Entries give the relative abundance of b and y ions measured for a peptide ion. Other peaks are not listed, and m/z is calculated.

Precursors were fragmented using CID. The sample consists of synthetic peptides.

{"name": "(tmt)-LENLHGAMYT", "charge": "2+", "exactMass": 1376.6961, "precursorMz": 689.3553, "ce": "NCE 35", "moz": [283.129,396.689,418.745,447.256,472.297,482.774,485.206,542.228,548.295,586.340,629.826,679.287,699.424,792.371,836.483,893.504,964.541,1095.582], "rel_int": [2.0,3.0,11.0,32.0,2.0,99.0,1.0,1.0,100.0,5.0,70.0,4.0,12.0,10.0,20.0,3.0,6.0,2.0], "label": ["y2","y7++","b5++","b6++","b2","b7++","y4","y5","b8++","b3","b9++","y6","b4","y7","b5","b6","b7","b8"]}

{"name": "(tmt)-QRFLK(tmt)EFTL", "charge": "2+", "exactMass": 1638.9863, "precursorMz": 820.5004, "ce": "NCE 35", "moz": [358.229,490.305,514.330,566.374,630.895,641.890,661.398,704.429,754.953,774.482,866.518,979.603,1126.671,1131.740,1260.783,1282.772], "rel_int": [4.0,1.0,7.0,23.0,100.0,5.0,5.0,62.0,87.0,9.0,8.0,6.0,12.0,2.0,2.0,3.0], "label": ["b1","y6++","b2","b5++","b6++","y8++","b3","b7++","b8++","b4","y5","y6","y7","b5","b6","y8"]}

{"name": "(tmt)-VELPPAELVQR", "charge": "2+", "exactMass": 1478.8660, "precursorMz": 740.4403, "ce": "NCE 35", "moz": [329.239,402.246,455.261,458.281,515.330,571.365,668.418,715.410,812.462,836.508,909.515,965.551,1022.599,1078.635,1151.642,1177.703,1305.762], "rel_int": [13.0,1.0,1.0,67.0,19.0,53.0,5.0,3.0,8.0,5.0,100.0,18.0,25.0,7.0,24.0,6.0,6.0], "label": ["b1","y3","y8++","b2","y4","b3","b4","y6","y7","b6","y8","b7","y9","b8","y10","b9","b10"]}

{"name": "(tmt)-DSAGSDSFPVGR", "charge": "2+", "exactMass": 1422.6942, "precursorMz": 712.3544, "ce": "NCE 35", "moz": [345.197,428.262,432.229,503.266,560.288,575.330,647.320,662.362,762.347,777.389,849.379,864.421,921.442,992.480,996.447,1079.512,1093.500,1192.568,1249.590], "rel_int": [13.0,8.0,7.0,7.0,4.0,4.0,7.0,100.0,91.0,3.0,10.0,3.0,9.0,6.0,20.0,18.0,1.0,4.0,7.0], "label": ["b1","y4","b2","b3","b4","y5","b5","y6","b6","y7","b7","y8","y9","y10","b8","y11","b9","b10","b11"]}

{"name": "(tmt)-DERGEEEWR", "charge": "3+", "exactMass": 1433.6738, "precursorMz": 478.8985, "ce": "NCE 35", "moz": [175.119,315.674,344.185,345.197,361.198,408.706,474.240,481.228,490.241,537.749,545.749,619.283,630.788,805.348], "rel_int": [3.0,5.0,7.0,80.0,56.0,8.0,3.0,1.0,5.0,67.0,100.0,5.0,10.0,3.0], "label": ["y1","b3++","b4++","b1","y2","b5++","b2","y7++","y3","b7++","y8++","y4","b8++","y6"]}

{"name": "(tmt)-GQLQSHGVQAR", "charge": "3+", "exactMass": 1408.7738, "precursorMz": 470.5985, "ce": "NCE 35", "moz": [175.119,246.156,287.192,334.185,374.215,377.701,415.250,440.746,441.731,518.790,528.334,530.305,582.820,618.338,656.393,667.363,743.425,754.395,882.454], "rel_int": [6.0,3.0,2.0,43.0,12.0,21.0,31.0,26.0,11.0,14.0,25.0,100.0,20.0,16.0,29.0,21.0,28.0,23.0,2.0], "label": ["y1","y2","b1","y6++","y3","y7++","b2","b6++","y8++","b8++","b3","y5","b9++","b10++","b4","y6","b5","y7","y8"]}

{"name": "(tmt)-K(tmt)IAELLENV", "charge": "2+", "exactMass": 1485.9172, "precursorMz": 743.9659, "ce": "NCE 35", "moz": [450.800,507.342,563.884,587.428,628.405,685.426,700.512,771.549,900.592,1013.676,1126.760,1255.803], "rel_int": [16.0,25.0,32.0,4.0,64.0,100.0,3.0,3.0,5.0,6.0,6.0,5.0], "label": ["b4++","b5++","b6++","b1","b7++","b8++","b2","b3","b4","b5","b6","b7"]}

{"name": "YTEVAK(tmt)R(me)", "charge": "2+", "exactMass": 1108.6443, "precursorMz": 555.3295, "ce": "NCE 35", "moz": [189.135,265.118,358.753,394.161,423.274,461.266,473.798,493.229,546.393,564.266,617.430,716.498,845.541,921.524,946.588], "rel_int": [24.0,8.0,90.0,13.0,11.0,5.0,21.0,9.0,100.0,2.0,10.0,8.0,10.0,40.0,2.0], "label": ["y1","b2","y4++","b3","y5++","b6++","y6++","b4","y2","b5","y3","y4","y5","b6","y6"]}

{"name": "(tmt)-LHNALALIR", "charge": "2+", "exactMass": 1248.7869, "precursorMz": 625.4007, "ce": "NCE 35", "moz": [175.119,288.203,328.726,333.200,343.254,385.748,389.742,401.287,425.261,454.277,472.324,480.313,481.803,538.345,585.408,594.356,656.445,665.393,770.488,778.477,849.514,907.547,962.598,1075.682], "rel_int": [1.0,4.0,1.0,59.0,39.0,1.0,52.0,4.0,74.0,19.0,12.0,36.0,16.0,5.0,17.0,28.0,21.0,18.0,47.0,19.0,33.0,100.0,39.0,29.0], "label": ["y1","y2","y6++","b4++","b1","y7++","b5++","y3","b6++","y8++","y4","b2","b7++","b8++","y5","b3","y6","b4","y7","b5","b6","y8","b7","b8"]}

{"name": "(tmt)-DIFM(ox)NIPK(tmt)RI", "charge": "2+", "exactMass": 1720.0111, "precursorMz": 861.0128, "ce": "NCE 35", "moz": [288.203,345.197,458.281,485.324,558.842,605.350,632.376,645.461,688.918,717.415,742.514,752.385,795.466,855.598,866.428,969.641,979.512,1116.676,1263.745,1376.828,1433.823], "rel_int": [1.8,23.2,17.9,3.6,1.8,17.9,10.7,3.6,100.0,3.6,82.1,8.9,28.6,1.8,8.9,14.3,25.0,5.4,8.9,8.9,1.8], "label": ["y2","b1","b2","y6++","y7++","b3","y8++","y3","y9++","b8++","y4","b4","b9++","y5","b5","y6","b6","y7","y8","y9","b8"]}

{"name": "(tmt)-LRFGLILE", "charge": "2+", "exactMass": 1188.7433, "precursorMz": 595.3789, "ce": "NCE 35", "moz": [261.145,343.254,352.226,408.768,465.310,487.313,499.355,521.852,544.334,703.445,816.529,847.504,929.613,1042.698], "rel_int": [11.0,3.0,5.0,23.0,69.0,1.0,5.0,100.0,2.0,2.0,14.0,4.0,31.0,5.0], "label": ["y2","b1","b4++","b5++","b6++","y4","b2","b7++","y5","b4","b5","y7","b6","b7"]}